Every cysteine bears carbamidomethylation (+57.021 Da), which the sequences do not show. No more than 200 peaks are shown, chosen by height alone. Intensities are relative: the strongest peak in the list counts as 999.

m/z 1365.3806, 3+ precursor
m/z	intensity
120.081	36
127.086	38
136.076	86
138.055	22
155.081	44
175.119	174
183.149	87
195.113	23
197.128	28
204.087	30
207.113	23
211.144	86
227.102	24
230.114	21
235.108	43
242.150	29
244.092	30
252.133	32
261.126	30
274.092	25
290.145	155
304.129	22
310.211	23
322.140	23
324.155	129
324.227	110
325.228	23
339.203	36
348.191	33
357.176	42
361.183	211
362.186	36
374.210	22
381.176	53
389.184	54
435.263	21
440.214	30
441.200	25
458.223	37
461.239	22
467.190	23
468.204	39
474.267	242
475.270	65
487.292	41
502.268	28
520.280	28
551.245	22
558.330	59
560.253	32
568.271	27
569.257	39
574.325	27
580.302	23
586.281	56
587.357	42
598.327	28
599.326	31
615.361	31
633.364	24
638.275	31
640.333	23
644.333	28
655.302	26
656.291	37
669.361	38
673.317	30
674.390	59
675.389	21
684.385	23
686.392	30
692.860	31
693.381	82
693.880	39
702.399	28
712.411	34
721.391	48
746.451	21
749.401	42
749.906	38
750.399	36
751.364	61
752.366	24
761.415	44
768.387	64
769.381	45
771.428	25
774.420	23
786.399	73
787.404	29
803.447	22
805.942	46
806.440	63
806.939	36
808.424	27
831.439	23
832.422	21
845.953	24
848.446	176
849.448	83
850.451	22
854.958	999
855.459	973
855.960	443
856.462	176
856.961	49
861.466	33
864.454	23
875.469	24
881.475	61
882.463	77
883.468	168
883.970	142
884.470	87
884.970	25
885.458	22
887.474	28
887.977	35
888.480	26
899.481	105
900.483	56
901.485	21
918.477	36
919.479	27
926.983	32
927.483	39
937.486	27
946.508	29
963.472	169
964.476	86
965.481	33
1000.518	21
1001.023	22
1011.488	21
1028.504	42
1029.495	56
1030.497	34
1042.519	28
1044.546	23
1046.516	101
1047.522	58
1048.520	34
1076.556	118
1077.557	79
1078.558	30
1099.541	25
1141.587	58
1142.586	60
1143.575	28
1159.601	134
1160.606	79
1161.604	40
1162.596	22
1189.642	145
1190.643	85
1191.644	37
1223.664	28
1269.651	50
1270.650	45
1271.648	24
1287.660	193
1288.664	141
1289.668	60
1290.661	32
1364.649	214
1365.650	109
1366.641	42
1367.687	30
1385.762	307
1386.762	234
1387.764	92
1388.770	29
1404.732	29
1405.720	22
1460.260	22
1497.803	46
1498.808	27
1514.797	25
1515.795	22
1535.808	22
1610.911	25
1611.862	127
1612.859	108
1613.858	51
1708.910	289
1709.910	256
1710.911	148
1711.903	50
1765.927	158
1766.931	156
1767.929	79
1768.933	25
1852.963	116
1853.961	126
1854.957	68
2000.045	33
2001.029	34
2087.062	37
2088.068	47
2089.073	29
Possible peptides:
1) QDLTQSLIM[Oxidation]IQPILYAYSFSGPPEPVLLDSSSILADR [0.99]
PTMs: oxidation on M9
Molecular formula: C185H293N43O59S
Calculated monoisotopic mass: 4093.0970 Da
Precursor error: +5.6 ppm
Share of listed intensity explained: 83%
Cleavages seen: 28 of 36
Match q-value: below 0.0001
Source protein: Protein transport protein Sec23A (SEC23A, Q15436)
Protein positions: 610-646
Order not shown by the fragments: Q1-D2, P12-I13, L14-Y17, P25-V26, S31-I33
Ions assigned: 120.081 = Imm-F; 127.086 = internal GP-CO; 136.076 = Imm-Y; 155.081 = internal GP; 175.119 = y(1); 183.149 = internal PI-CO; 195.113 = internal PP; 197.128 = internal PV; 207.113 = internal YA-CO; 211.144 = internal PI; 227.102 = internal PE; 230.114 = internal TQ; 235.108 = internal YA; 242.150 = internal IQ; 244.092 = b(2); 252.133 = internal GPP; 261.126 = internal IM[Oxidation]; 290.145 = y(2); 304.129 = internal AYS-H2O; 310.211 = internal PVL; 322.140 = internal AYS; 324.155 = internal PPE; 324.227 = internal PIL; 325.228 = internal PIL M+1; 339.203 = internal IQP; 348.191 = internal LYA; 357.176 = b(3); 361.183 = y(3); 362.186 = y(3) M+1; 374.210 = internal LIM[Oxidation]; 381.176 = internal GPPE; 389.184 = internal M[Oxidation]IQ; 440.214 = b(4)-H2O; 441.200 = b(4)-NH3; 458.223 = b(4); 461.239 = internal SLIM[Oxidation]; 474.267 = y(4); 475.270 = y(4) M+1; 487.292 = internal LIM[Oxidation]I; 502.268 = internal IM[Oxidation]IQ; 558.330 = internal PILYA; 568.271 = b(5)-H2O; 569.257 = b(5)-NH3; 586.281 = b(5); 633.364 = internal PPEPVL; 655.302 = b(6)-H2O; 656.291 = b(6)-NH3; 673.317 = b(6); 684.385 = y(13)-H2O 2+; 693.381 = y(13) 2+; 693.880 = y(13) 2+ M+1; 721.391 = internal PILYAY; 761.415 = y(7); 768.387 = b(7)-H2O; 786.399 = b(7); 787.404 = b(7) M+1; 845.953 = y(16)-H2O 2+; 848.446 = y(8); 849.448 = y(8) M+1; 850.451 = y(8) M+2; 854.958 = y(16) 2+; 855.459 = y(16) 2+ M+1; 855.960 = y(16) 2+ M+2; 856.462 = y(16) 2+ M+3; 881.475 = b(8)-H2O; 882.463 = b(8)-NH3; 883.468 = y(17) 2+; 883.970 = y(17) 2+ M+1; 884.470 = y(17) 2+ M+2; 884.970 = y(17) 2+ M+3; 899.481 = b(8); 900.483 = b(8) M+1; 901.485 = b(8) M+2; 918.477 = y(18)-NH3 2+; 926.983 = y(18) 2+; 927.483 = y(18) 2+ M+1; 963.472 = y(9); 964.476 = y(9) M+1; 965.481 = y(9) M+2; 1000.518 = y(19) 2+; 1001.023 = y(19) 2+ M+1; 1028.504 = b(9)-H2O; 1029.495 = b(9)-NH3; 1030.497 = b(9)-NH3 M+1; 1046.516 = b(9); 1047.522 = b(9) M+1; 1048.520 = b(9) M+2; 1076.556 = y(10); 1077.557 = y(10) M+1; 1078.558 = y(10) M+2; 1141.587 = b(10)-H2O; 1142.586 = b(10)-H2O M+1; 1159.601 = b(10); 1160.606 = b(10) M+1; 1161.604 = b(10) M+2; 1189.642 = y(11); 1190.643 = y(11) M+1; 1191.644 = y(11) M+2; 1223.664 = b(11)-CH4SO; 1269.651 = b(11)-H2O; 1270.650 = b(11)-H2O M+1; 1271.648 = b(11)-H2O M+2; 1287.660 = b(11); 1288.664 = b(11) M+1; 1289.668 = b(11) M+2; 1290.661 = b(11) M+3; 1367.687 = b(12)-NH3; 1385.762 = y(13); 1386.762 = y(13) M+1; 1387.764 = y(13) M+2; 1388.770 = y(13) M+3; 1497.803 = b(13); 1498.808 = b(13) M+1; 1514.797 = y(14); 1515.795 = y(14) M+1; 1611.862 = y(15); 1612.859 = y(15) M+1; 1613.858 = y(15) M+2; 1708.910 = y(16); 1709.910 = y(16) M+1; 1710.911 = y(16) M+2; 1711.903 = y(16) M+3; 1765.927 = y(17); 1766.931 = y(17) M+1; 1767.929 = y(17) M+2; 1768.933 = y(17) M+3; 1852.963 = y(18); 1853.961 = y(18) M+1; 1854.957 = y(18) M+2; 2000.045 = y(19); 2087.062 = y(20); 2088.068 = y(20) M+1; 2089.073 = y(20) M+2

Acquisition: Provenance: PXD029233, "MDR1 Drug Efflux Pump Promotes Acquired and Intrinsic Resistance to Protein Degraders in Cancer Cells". Species: Homo sapiens. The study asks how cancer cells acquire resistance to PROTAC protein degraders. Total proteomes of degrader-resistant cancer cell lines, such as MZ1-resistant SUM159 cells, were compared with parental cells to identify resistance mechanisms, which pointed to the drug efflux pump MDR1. The sample: strain: SUM159; material: cancer cells; resistance: MZ1-resistant; extract: total proteome. Peptides were produced with trypsin as the protease. Fragmented by HCD.